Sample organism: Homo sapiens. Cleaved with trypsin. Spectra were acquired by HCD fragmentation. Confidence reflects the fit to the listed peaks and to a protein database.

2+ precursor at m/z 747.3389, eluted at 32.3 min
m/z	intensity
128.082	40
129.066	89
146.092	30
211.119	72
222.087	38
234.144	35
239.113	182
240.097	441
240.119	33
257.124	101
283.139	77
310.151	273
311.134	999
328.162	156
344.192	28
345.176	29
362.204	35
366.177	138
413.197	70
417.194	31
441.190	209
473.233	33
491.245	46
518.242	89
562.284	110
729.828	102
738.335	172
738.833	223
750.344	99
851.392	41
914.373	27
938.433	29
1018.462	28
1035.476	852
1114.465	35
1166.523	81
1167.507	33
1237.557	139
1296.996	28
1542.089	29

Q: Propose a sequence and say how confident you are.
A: QQAMPSTGMAEQSK
Match confidence: 99%

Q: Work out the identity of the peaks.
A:
ion	m/z
y2	234.14
b2-H2O	239.11
b2-NH3	240.10
b2-H2O M+1	240.12
b2	257.12
b3-H2O	310.15
b3-NH3	311.13
b3	328.16
y3-H2O	344.19
y3-NH3	345.18
y3	362.20
y8-H2O²⁺	417.19
b4-H2O	441.19
y4-H2O	473.23
y4	491.25
y10²⁺	518.24
y5	562.28
precursor-H2O²⁺	738.34
precursor-NH3²⁺	738.83
y7	750.34
y8	851.39
y9	938.43
y10	1035.48
b11-H2O	1114.47
y11	1166.52
y12	1237.56

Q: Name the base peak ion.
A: Peak m/z 311.134 -> b3-NH3: the first 3 residues (QQA), charge 1+ after loss of ammonia.

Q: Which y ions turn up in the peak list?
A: y2, y3, y4, y5, y7, y8, y9, y10, y11 and y12.